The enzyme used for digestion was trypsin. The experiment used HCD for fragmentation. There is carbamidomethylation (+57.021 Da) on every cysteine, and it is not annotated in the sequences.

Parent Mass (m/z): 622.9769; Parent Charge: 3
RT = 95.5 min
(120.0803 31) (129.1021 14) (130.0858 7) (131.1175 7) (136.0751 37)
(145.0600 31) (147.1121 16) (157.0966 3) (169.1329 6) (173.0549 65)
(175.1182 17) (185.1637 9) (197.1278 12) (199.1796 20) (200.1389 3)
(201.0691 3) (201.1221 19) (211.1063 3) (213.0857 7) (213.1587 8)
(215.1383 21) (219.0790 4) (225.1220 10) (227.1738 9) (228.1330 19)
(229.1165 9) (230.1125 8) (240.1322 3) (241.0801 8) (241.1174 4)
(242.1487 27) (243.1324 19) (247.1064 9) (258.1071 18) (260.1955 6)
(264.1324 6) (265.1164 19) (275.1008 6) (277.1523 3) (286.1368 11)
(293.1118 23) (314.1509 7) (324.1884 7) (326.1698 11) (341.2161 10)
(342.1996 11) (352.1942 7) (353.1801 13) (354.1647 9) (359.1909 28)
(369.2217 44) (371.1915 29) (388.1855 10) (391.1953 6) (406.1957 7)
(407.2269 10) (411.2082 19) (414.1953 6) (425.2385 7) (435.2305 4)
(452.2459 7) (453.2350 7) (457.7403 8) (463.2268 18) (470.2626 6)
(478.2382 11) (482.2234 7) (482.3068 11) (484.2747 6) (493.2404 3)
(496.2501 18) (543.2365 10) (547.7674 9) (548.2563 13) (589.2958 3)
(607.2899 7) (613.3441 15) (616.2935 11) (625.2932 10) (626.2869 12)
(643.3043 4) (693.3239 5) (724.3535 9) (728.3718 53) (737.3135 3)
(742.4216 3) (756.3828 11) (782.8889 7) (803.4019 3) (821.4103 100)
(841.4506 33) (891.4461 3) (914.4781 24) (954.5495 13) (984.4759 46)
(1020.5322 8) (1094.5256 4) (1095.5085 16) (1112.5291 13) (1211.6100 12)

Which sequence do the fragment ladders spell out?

The neutral mass of the precursor (m/z 622.9769, 3+) is 1865.909 Da.

The y-ion series, read from the C-terminus, with a start of 19.018 (water plus a proton):
y1 147.1121: +128.0943 = K
y3 359.1909: +212.0788 = perhaps D + P (order unknown)
y4 496.2501: +137.0592 = H
y5 625.2932: +129.0431 = E
y6 724.3535: +99.0603 = V
y7 821.4103: +97.0568 = P
y8 984.4759: +163.0656 = Y
y9 1112.5291: +128.0532 = Q
y10 1211.6100: +99.0809 = V
Last y ion to MH+: 655.31 = an open gap

b series | from N-terminus | start H+ (1.007):
b? 173.0549: +172.0476 = perhaps D + G (order unknown)
b? 286.1368: +113.0819 = L/I
b? 414.1953: +128.0585 = Q
b? 543.2365: +129.0412 = E

Joining the ladders at b 543.2365 and y 1211.6100: 113.08 = L/I

Reading, N- to C-terminus: [172.0476]LQELVQYPVEH[212.0788]K (unresolved stretches are given as masses). I and L are not distinguished.

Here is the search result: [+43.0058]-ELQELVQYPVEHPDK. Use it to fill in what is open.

[+43.0058]-E weighs 172.048, for the gap of 172.0476.
PD weighs 212.080, for the gap of 212.0788.
Total: 1865.916 Da calculated, 1865.909 Da from the precursor.

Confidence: 99%
Peak assignments: 147.1121 = y1; 359.1909 = y3; 496.2501 = y4; 625.2932 = y5; 724.3535 = y6; 821.4103 = y7; 411.2082 = y7++; 984.4759 = y8; 1112.5291 = y9; 1211.6100 = y10; 173.0549 = b1; 286.1368 = b2; 414.1953 = b3; 543.2365 = b4; 803.4019 = b13++; 129.1021 = y1-H2O; 130.0858 = y1-NH3; 478.2382 = y4-H2O; 607.2899 = y5-H2O; 354.1647 = y6-NH3++; 1094.5256 = y9-H2O; 1095.5085 = y9-NH3; 547.7674 = y9-H2O++; 548.2563 = y9-NH3++; 782.8889 = y13-NH3++; 145.0600 = a1; 324.1884 = internal-ELV-H2O; 326.1698 = internal-PVE; 341.2161 = internal-LVQ; 342.1996 = internal-ELV; 353.1801 = internal-LQE-H2O; 371.1915 = internal-LQE; 391.1953 = internal-VQY; 463.2268 = internal-PVEH; 470.2626 = internal-QELV; 484.2747 = internal-LQEL; 136.0751 = imm Y